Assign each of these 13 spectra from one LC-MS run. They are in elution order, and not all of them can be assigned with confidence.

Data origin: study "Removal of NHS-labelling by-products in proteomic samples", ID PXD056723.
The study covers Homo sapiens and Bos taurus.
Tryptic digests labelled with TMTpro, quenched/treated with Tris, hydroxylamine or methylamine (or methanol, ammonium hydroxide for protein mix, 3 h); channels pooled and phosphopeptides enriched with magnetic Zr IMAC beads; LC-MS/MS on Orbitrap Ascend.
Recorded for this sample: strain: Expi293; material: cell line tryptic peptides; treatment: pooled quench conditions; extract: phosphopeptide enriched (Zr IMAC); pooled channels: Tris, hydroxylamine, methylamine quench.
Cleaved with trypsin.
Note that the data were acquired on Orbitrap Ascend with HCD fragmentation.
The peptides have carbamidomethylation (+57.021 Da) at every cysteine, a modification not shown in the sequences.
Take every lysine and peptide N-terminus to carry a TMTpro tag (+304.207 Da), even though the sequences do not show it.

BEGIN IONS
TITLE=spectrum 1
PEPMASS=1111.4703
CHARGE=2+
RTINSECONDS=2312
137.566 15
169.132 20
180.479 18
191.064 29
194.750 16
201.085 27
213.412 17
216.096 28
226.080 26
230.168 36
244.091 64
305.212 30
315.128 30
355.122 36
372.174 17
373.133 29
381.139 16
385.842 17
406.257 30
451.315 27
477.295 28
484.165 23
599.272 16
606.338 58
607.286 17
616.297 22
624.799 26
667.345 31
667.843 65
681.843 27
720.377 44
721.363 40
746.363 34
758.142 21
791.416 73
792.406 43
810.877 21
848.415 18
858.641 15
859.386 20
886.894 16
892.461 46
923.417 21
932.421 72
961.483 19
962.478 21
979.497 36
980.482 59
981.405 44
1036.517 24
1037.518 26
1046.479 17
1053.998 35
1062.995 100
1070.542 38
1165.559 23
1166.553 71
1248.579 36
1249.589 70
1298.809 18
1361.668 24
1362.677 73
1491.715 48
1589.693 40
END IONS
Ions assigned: 191.064 [y2 +GD], 406.257 [b1 +T], 477.295 [b2 +A], 606.338 [b3 +E], 720.377 [b4 +N], 791.416 [b5 +A], 892.461 [b6 +T], 979.497 [b7 +S], 1036.517 [b8 +G], 1165.559 [b9 +E], 244.091 [y3-H2O], 373.133 [y4-H2O], 961.483 [b7-H2O], 962.478 [b7-NH3], 1248.579 [b10-H3PO4], 1361.668 [b11-H3PO4], 315.128 [int(AEN)], 372.174 [int(LEE)], 305.212 [cleaved tag], 1037.518 [b8 M+1]
Likeliest peptide: TAENATSGET(+79.97)LEENEAGD
Confidence: 0.90
Alternative assignments: none
Intensity explained: 32%

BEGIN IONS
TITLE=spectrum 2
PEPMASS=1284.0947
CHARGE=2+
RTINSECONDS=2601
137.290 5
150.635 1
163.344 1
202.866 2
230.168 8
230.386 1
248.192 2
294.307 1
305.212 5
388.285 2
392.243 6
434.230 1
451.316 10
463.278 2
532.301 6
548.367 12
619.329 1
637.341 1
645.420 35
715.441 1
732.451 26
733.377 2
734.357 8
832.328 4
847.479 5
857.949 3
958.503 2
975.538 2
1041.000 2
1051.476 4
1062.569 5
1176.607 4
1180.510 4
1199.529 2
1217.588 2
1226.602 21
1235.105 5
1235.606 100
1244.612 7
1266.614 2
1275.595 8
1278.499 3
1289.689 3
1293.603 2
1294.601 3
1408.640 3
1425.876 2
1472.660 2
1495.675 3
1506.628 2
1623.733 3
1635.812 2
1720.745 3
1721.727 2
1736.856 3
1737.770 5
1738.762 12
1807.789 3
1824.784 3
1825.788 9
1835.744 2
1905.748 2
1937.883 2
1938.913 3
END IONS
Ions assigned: 451.316 [y1 +K], 548.367 [y2 +P], 645.420 [y3 +P], 732.451 [y4 +S], 847.479 [y5 +D], 975.538 [y6 +Q], 1062.569 [y7 +S], 1176.607 [y8 +N], 1289.689 [y9 +L], 392.243 [b1 +S], 463.278 [b2 +A], 832.328 [b5 +S(+79.97)SD], 1278.499 [b9], 1835.744 [b14], 958.503 [y6-NH3], 532.301 [b3-H3PO4], 619.329 [b4-H3PO4], 734.357 [b5-H3PO4], 1051.476 [b8-H3PO4], 1180.510 [b9-H3PO4], 1293.603 [b10-H3PO4], 1737.770 [b14-H3PO4], 1824.784 [b15-H3PO4], 1905.748 [b15-NH3], 1235.105 [precursor-H3PO4^2], 1275.595 [precursor-NH3^2], 305.212 [cleaved tag]
Likeliest peptide: SAS(+79.97)SDTSEELNSQDSPPK
Confidence: 0.85
Alternative assignments: SASS(+79.97)DTSEELNSQDSPPK (0.10)
The site of the modification is ambiguous.
Intensity explained: 43%

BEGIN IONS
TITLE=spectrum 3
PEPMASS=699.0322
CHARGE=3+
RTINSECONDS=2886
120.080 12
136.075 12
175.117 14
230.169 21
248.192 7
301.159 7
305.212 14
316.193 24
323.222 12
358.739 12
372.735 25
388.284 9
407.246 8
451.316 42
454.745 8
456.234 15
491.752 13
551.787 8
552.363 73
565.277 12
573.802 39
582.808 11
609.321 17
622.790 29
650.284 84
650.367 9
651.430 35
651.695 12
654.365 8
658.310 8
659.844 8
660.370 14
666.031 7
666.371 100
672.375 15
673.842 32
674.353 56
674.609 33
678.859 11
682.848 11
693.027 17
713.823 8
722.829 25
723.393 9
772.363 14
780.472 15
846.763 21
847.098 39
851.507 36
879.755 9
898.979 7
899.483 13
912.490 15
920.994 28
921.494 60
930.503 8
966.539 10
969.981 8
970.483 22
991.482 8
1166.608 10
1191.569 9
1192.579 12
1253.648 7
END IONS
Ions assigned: 451.316 [y1 +K], 552.363 [y2 +T], 651.430 [y3 +V], 780.472 [y4 +E], 851.507 [y5 +A], 966.539 [y6 +D], 1166.608 [y8 +AE], 1253.648 [y9 +S], 565.277 [b7^2], 622.790 [b8^2 +D], 658.310 [b9^2 +A], 722.829 [b10^2 +E], 772.363 [b11^2 +V], 316.193 [b3-H3PO4^2], 372.735 [b4-H3PO4^2], 456.234 [b5-H2O^2], 491.752 [b6-H2O^2], 573.802 [b8-H3PO4^2], 609.321 [b9-H3PO4^2], 673.842 [b10-H3PO4^2], 713.823 [b10-H2O^2], 666.371 [precursor-H3PO4^3], 693.027 [precursor-H2O^3], 305.212 [cleaved tag]
Likeliest peptide: RTS(+79.97)LSAEDAEVTK
Confidence: 0.85
Alternative assignments: RT(+79.97)SLSAEDAEVTK (0.15)
The site of the modification is ambiguous.
Intensity explained: 48%

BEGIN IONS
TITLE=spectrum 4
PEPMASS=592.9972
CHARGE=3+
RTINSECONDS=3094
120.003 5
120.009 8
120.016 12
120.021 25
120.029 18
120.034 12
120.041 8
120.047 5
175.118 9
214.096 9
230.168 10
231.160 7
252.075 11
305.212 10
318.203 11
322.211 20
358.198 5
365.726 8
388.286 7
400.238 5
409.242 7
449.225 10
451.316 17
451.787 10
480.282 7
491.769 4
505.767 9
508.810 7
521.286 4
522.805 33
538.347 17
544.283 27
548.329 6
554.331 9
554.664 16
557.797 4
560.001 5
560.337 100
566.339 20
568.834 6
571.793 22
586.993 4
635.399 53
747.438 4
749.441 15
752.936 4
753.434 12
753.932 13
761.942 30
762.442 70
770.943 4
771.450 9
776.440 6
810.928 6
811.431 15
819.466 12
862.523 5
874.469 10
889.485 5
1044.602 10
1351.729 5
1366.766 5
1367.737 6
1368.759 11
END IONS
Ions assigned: 451.316 [y1 +K], 538.347 [y2 +S], 635.399 [y3 +P], 318.203 [y3^2], 749.441 [y4 +N], 862.523 [y5 +L], 231.160 [b1^2 +R], 571.793 [b7^2], 322.211 [b3-H3PO4^2], 365.726 [b4-H3PO4^2], 409.242 [b5-H3PO4^2], 449.225 [b5-H2O^2], 505.767 [b6-H2O^2], 1044.602 [b7-H3PO4], 522.805 [b7-H3PO4^2], 560.337 [precursor-H3PO4^3], 586.993 [precursor-H2O^3], 305.212 [cleaved tag]
Likeliest peptide: RLS(+79.97)SSLNPSK
Confidence: 0.95
Alternative assignments: none
Intensity explained: 42%

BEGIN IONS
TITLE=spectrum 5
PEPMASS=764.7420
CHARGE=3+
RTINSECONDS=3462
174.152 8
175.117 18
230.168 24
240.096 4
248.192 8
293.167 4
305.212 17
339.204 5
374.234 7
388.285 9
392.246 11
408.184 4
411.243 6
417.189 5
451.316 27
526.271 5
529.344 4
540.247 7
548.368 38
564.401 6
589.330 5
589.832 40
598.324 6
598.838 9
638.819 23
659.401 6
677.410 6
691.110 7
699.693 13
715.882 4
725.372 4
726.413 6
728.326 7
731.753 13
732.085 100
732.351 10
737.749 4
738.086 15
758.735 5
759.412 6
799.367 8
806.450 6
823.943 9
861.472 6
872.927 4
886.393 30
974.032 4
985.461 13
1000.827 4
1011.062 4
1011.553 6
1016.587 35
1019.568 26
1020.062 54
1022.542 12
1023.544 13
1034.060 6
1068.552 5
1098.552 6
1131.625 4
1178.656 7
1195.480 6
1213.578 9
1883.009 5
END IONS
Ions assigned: 451.316 [y1 +K], 548.368 [y2 +P], 677.410 [y3 +E], 806.450 [y4 +E], 1016.587 [y6 +PL], 638.819 [b5^2], 872.927 [b9^2], 659.401 [y3-H2O], 1178.656 [b5-H3PO4], 589.832 [b5-H3PO4^2], 823.943 [b9-H3PO4^2], 732.085 [precursor-H3PO4^3], 758.735 [precursor-H2O^3], 305.212 [cleaved tag]
Likeliest peptide: S(+79.97)EQKDPLEEPK
Confidence: 0.99
Alternative assignments: none
Intensity explained: 41%

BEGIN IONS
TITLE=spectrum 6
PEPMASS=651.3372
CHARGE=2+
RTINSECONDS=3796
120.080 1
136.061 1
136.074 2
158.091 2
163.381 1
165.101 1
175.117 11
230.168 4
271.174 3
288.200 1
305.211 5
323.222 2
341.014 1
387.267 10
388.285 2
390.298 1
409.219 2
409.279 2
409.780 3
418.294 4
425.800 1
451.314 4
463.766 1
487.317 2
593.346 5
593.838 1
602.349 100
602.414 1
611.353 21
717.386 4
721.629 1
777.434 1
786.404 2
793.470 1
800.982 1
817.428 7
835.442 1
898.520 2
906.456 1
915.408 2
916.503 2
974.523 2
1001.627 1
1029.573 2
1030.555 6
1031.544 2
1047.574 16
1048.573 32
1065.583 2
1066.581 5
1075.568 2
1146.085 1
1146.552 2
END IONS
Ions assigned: 175.117 [y1 +R], 288.200 [y2 +L], 387.267 [y3 +V], 717.386 [y6 +SQD], 418.294 [b1 +L], 915.408 [b5], 158.091 [y1-NH3], 271.174 [y2-NH3], 786.404 [y7-H3PO4], 487.317 [b2-H3PO4], 817.428 [b5-H3PO4], 916.503 [b6-H3PO4], 1029.573 [b7-H3PO4], 390.298 [a1], 602.349 [precursor-H3PO4^2], 305.211 [cleaved tag]
Likeliest peptide: LS(+79.97)SQDVLR
Confidence: 0.95
Alternative assignments: none
Intensity explained: 54%

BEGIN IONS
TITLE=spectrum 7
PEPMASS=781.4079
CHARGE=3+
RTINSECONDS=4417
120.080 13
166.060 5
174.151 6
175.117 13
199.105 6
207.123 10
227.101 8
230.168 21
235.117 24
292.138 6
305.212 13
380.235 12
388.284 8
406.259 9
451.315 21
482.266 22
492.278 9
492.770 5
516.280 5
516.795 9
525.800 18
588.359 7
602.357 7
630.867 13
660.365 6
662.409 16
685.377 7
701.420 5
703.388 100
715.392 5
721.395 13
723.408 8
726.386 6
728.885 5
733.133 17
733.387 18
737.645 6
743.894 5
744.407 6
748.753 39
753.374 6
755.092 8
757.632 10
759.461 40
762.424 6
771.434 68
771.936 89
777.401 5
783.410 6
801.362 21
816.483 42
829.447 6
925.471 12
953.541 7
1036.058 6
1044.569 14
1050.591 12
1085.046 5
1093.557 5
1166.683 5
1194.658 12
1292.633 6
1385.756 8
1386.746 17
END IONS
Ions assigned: 451.315 [y1 +K], 662.409 [y3 +PN], 759.461 [y4 +P], 380.235 [y4^2], 816.483 [y5 +G], 953.541 [y6 +H], 1050.591 [y7 +P], 525.800 [y7^2], 630.867 [y9^2 +PL], 771.434 [y12^2 +PPS], 406.259 [b1 +T], 801.362 [b4 +LS(+79.97)D], 1292.633 [b9], 762.424 [y12-H2O^2], 588.359 [b3-H3PO4], 703.388 [b4-H3PO4], 1194.658 [b9-H3PO4], 748.753 [precursor-H3PO4^3], 207.123 [int(PH-CO)], 235.117 [int(PH)], 292.138 [int(PHG)], 492.278 [int(PPSPL)], 305.212 [cleaved tag], 771.936 [y12^2 M+1]
Likeliest peptide: TLS(+79.97)DPPSPLPHGPPNK
Confidence: 0.90
Alternative assignments: TLSDPPS(+79.97)PLPHGPPNK (0.05)
The site of the modification is ambiguous.
Intensity explained: 63%

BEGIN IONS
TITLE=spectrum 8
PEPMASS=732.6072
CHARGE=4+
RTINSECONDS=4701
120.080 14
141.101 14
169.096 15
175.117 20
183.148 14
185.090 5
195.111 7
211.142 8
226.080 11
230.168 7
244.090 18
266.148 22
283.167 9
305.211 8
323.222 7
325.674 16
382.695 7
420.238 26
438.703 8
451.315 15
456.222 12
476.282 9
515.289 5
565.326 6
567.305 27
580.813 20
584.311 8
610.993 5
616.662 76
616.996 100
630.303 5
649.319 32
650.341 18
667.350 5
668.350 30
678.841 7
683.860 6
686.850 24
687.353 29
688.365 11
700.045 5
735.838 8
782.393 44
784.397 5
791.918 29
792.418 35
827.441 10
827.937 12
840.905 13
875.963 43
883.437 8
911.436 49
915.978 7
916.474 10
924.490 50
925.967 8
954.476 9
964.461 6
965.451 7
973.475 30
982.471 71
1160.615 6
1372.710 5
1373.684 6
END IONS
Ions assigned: 175.117 [y1 +R], 565.326 [y4 +PHR], 283.167 [y4^2], 735.838 [y13^2], 840.905 [y15^2 +PL], 973.475 [y18^2 +PPA], 649.319 [y18^3], 420.238 [b1 +D], 567.305 [b2 +F], 668.350 [b3 +T], 782.393 [b4 +N], 911.436 [b5 +E], 982.471 [b6 +A], 1160.615 [y11-H3PO4], 580.813 [y11-H3PO4^2], 686.850 [y13-H3PO4^2], 791.918 [y15-H3PO4^2], 827.441 [y16-H3PO4^2], 875.963 [y17-H3PO4^2], 924.490 [y18-H3PO4^2], 650.341 [b3-H2O], 964.461 [b6-H2O], 965.451 [b6-NH3], 883.437 [a5], 954.476 [a6], 141.101 [int(AP-CO)], 169.096 [int(AP)], 183.148 [int(PL-CO)], 185.090 [int(SP)], 195.111 [int(PP)], 211.142 [int(PL)], 226.080 [int(NE-H2O)], 244.090 [int(NE)], 266.148 [int(APP)], 476.282 [int(PPAPL)], 120.080 [F immonium], 305.211 [cleaved tag], 687.353 [y13-H3PO4^2 M+1], 792.418 [y15-H3PO4^2 M+1], 827.937 [y16-H3PO4^2 M+1]
Likeliest peptide: DFTNEAPPAPLPDASAS(+79.97)PLSPHRR
Confidence: 0.40
Alternative assignments: DFTNEAPPAPLPDASASPLS(+79.97)PHRR (0.40); DFTNEAPPAPLPDAS(+79.97)ASPLSPHRR (0.20)
The site of the modification is ambiguous.

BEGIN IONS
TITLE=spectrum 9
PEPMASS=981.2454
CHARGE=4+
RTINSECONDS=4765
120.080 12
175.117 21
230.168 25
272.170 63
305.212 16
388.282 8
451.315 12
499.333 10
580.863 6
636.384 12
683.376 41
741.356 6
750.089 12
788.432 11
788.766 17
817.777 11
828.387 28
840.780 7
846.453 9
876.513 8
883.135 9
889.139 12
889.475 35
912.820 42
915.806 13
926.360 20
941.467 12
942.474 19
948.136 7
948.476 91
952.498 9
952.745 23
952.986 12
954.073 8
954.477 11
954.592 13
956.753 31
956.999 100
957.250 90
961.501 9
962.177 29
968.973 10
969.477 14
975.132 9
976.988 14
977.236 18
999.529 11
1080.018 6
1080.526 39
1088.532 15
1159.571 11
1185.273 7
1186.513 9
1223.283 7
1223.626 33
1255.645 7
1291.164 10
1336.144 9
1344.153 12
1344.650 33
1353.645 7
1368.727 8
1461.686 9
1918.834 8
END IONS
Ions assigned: 175.117 [y1 +R], 272.170 [y2 +P], 926.360 [y8], 1186.513 [y10 +FI], 499.333 [b3^2 +KIF], 580.863 [b4^2 +Y], 954.073 [b8^2], 636.384 [b8^3], 750.089 [b11^3 +PED], 788.432 [b12^3 +D], 846.453 [b14^3 +SS], 889.139 [b15^3 +Q], 1368.727 [b16^2 +A], 912.820 [b16^3], 999.529 [b18^3 +FI], 741.356 [y7-H3PO4], 828.387 [y8-H3PO4], 941.467 [y9-H3PO4], 1088.532 [y10-H3PO4], 1159.571 [y11-H3PO4], 1461.686 [y14-H3PO4], 956.753 [precursor-H3PO4^4], 976.988 [precursor-NH3^4], 120.080 [F immonium], 305.212 [cleaved tag], 788.766 [b12^3 M+1], 889.475 [b15^3 M+1], 956.999 [precursor-H3PO4^4 M+1], 957.250 [precursor-H3PO4^4 M+2], 977.236 [precursor-NH3^4 M+1]
Likeliest peptide: KIFYGEKQPEDDSSQAFISTQNGS(+79.97)PR
Confidence: 0.95
Alternative assignments: none
Intensity explained: 54%

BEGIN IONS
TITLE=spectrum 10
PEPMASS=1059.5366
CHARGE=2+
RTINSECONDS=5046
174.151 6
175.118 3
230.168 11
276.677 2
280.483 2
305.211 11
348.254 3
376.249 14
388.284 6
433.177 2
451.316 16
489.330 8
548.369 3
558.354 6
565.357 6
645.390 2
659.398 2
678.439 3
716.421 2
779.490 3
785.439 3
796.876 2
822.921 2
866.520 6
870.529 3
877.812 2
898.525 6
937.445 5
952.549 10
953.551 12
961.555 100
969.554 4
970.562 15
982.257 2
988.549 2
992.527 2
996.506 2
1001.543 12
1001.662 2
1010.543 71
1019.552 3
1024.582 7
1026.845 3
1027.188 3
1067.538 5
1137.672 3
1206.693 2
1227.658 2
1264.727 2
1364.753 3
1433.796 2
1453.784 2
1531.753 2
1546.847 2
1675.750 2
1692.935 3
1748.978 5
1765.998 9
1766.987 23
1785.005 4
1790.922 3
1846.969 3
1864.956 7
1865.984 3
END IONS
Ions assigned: 451.316 [y1 +K], 565.357 [y2 +N], 678.439 [y3 +L], 779.490 [y4 +T], 866.520 [y5 +S], 953.551 [y6 +S], 1024.582 [y7 +A], 1137.672 [y8 +L], 376.249 [b1 +A], 489.330 [b2 +I], 1206.693 [y9-H3PO4], 1364.753 [y11-H3PO4], 1531.753 [y12-H3PO4], 822.921 [y13-H3PO4^2], 558.354 [b3-H3PO4], 659.398 [b4-H3PO4], 716.421 [b5-H3PO4], 996.506 [b7-H3PO4], 1067.538 [b8-H3PO4], 348.254 [a1], 1010.543 [precursor-H3PO4^2], 305.211 [cleaved tag]
Likeliest peptide: AIS(+79.97)TGS(+79.97)LASSTLNK
Confidence: 0.98
Alternative assignments: none
Intensity explained: 40%

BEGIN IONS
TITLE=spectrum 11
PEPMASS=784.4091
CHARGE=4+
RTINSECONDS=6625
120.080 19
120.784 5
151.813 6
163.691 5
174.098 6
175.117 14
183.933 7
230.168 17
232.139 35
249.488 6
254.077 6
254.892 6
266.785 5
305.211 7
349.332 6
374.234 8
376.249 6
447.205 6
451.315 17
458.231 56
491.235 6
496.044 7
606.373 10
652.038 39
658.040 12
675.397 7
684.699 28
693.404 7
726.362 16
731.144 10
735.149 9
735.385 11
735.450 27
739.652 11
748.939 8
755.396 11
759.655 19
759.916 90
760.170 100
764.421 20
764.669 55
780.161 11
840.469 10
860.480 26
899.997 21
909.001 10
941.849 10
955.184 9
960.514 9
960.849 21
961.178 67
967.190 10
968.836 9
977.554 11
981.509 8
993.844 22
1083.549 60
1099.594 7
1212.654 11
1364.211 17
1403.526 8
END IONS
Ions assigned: 175.117 [y1 +R], 232.139 [y2 +G], 458.231 [y4 +PE], 684.699 [y14^3], 606.373 [b3 +TSL], 693.404 [b4 +S], 840.469 [b5 +F], 1083.549 [b7 +QD], 977.554 [y14-H3PO4^2], 675.397 [b4-H2O], 759.916 [precursor-H3PO4^4], 780.161 [precursor-NH3^4], 120.080 [F immonium], 305.211 [cleaved tag], 760.170 [precursor-H3PO4^4 M+1]
Likeliest peptide: TSLSFQDPKLELQFPRT(+79.97)PEGR
Confidence: 0.90
Alternative assignments: none
Intensity explained: 42%

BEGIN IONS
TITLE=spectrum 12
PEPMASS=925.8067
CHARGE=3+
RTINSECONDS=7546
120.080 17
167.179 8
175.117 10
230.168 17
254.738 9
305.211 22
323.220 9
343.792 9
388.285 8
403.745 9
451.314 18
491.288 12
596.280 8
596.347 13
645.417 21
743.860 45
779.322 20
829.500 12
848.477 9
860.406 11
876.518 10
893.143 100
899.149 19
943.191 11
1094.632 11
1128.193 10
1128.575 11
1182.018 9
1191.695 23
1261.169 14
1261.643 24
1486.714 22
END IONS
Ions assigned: 451.314 [y1 +K], 645.417 [y3 +PP], 829.500 [y5 +PS], 1094.632 [y8 +PPA], 1191.695 [y9 +P], 596.347 [y9^2], 1486.714 [b10-H3PO4], 743.860 [b10-H3PO4^2], 893.143 [precursor-H3PO4^3], 120.080 [F immonium], 305.211 [cleaved tag]
Likeliest peptide: GYMMMFPRVS(+79.97)PPPAPSPPK
Confidence: 0.90
Alternative assignments: none
Intensity explained: 55%

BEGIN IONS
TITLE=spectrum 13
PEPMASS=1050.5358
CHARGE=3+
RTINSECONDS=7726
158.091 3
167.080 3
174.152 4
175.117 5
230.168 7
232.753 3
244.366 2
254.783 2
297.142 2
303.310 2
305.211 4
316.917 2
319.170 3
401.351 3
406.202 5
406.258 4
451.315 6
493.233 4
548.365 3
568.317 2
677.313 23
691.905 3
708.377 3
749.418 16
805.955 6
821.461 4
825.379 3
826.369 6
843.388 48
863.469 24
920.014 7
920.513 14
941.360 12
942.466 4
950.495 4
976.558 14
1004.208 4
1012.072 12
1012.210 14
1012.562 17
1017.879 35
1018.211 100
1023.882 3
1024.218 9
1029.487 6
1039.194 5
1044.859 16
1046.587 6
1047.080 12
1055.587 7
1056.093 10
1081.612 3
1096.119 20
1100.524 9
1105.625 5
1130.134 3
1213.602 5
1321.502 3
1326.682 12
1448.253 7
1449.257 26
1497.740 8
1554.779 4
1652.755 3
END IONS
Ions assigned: 175.117 [y1 +R], 319.170 [y3 +GS], 406.202 [y4 +S], 493.233 [y5 +S], 677.313 [y7 +PS], 941.360 [y9 +PS(+79.97)], 1652.755 [y16], 406.258 [b1 +T], 708.377 [b4 +SNT], 821.461 [b5 +L], 950.495 [b6 +E], 691.905 [b7^2 +K], 749.418 [b8^2 +D], 805.955 [b9^2 +L], 863.469 [b10^2 +D], 920.014 [b11^2 +L], 976.558 [b12^2 +L], 1012.072 [b13^2 +A], 1055.587 [b14^2 +S], 158.091 [y1-NH3], 843.388 [y9-H3PO4], 942.466 [y10-H3PO4], 1029.487 [y11-H3PO4], 1100.524 [y12-H3PO4], 1213.602 [y13-H3PO4], 1326.682 [y14-H3PO4], 1554.779 [y16-H3PO4], 1046.587 [b14-H2O^2], 1047.080 [b14-NH3^2], 1096.119 [b15-H2O^2], 1017.879 [precursor-H3PO4^3], 1044.859 [precursor-NH3^3], 305.211 [cleaved tag], 920.513 [b11^2 M+1], 1018.211 [precursor-H3PO4^3 M+1], 1056.093 [b14^2 M+1]
Likeliest peptide: TSNTLEKDLDLLASVPS(+79.97)PSSSGSR
Confidence: 0.98
Alternative assignments: none
Intensity explained: 75%